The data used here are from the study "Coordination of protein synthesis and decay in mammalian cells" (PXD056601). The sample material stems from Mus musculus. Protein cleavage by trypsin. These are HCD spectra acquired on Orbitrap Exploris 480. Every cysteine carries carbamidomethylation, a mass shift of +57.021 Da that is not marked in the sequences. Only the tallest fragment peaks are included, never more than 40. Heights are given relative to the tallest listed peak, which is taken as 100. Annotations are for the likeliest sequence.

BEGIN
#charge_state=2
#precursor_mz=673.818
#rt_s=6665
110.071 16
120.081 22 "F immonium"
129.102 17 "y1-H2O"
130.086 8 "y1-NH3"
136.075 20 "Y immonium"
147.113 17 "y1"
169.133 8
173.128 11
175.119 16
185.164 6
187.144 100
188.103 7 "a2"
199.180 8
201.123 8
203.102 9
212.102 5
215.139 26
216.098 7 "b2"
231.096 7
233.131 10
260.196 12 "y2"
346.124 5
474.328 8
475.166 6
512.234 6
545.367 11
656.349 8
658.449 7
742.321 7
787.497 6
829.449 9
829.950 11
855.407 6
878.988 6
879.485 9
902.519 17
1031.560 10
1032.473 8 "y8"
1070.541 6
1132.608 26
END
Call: NTVDSFYEMLK
Chance of being right: 90%
Lower-ranked matches: -
Backbone bonds with an ion: 4 of 10; From protein: Inositol 1,4,5-trisphosphate receptor-interacting protein (Itprip, Q3TNL8); Location: 518-528; Precursor neutral mass: 1345.621 Da
Likely also present: TLTEDEIATILK (2+, m/z 673.87): 215.14 b2 | 474.33 y4 | 545.37 y5 | 658.45 y6 | 787.50 y7 | 902.52 y8 | 1031.56 y9 | 1132.61 y10